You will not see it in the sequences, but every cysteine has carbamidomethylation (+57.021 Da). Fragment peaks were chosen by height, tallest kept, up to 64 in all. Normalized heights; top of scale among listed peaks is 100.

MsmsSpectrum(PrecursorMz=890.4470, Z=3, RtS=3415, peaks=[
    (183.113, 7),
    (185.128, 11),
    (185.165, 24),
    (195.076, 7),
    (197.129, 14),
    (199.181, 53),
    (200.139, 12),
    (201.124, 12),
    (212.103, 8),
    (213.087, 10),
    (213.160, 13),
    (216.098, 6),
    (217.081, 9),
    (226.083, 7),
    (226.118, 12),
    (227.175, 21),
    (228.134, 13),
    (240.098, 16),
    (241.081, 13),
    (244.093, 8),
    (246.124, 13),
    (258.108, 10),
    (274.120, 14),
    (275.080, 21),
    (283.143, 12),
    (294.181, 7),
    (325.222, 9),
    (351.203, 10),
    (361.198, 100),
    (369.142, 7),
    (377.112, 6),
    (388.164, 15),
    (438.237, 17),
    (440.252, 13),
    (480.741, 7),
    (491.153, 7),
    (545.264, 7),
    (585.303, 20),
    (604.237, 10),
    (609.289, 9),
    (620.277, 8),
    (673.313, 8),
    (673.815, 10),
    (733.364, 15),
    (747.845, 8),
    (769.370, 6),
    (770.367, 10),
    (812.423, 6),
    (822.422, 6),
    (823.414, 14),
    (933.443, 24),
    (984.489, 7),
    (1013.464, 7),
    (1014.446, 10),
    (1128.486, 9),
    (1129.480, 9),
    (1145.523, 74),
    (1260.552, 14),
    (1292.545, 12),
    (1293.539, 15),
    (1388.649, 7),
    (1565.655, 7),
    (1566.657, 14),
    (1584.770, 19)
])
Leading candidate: ILSECNILAAPVKDPDAEIGSDWR (prob. 0.90)
Mods: only the fixed ones
Elemental formula: C116H185N31O39S
Calculated monoisotopic mass: 2668.3167 Da
Error: +0.9 ppm
Share of listed intensity explained: 43%
Fragment matches: 361.20 [y2], 620.28 [y5], 733.36 [y6], 933.44 [y8], 1145.52 [y10], 1260.55 [y11], 1388.65 [y12], 1584.77 [y14], 227.18 [b2], 1128.49 [y10-NH3], 199.18 [a2], 325.22 [int PVK], 377.11 [int SEC], 388.16 [int CNI], 440.25 [int PVKD], 491.15 [int SECN]

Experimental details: Protease for the digest: trypsin. Acquired with HCD fragmentation.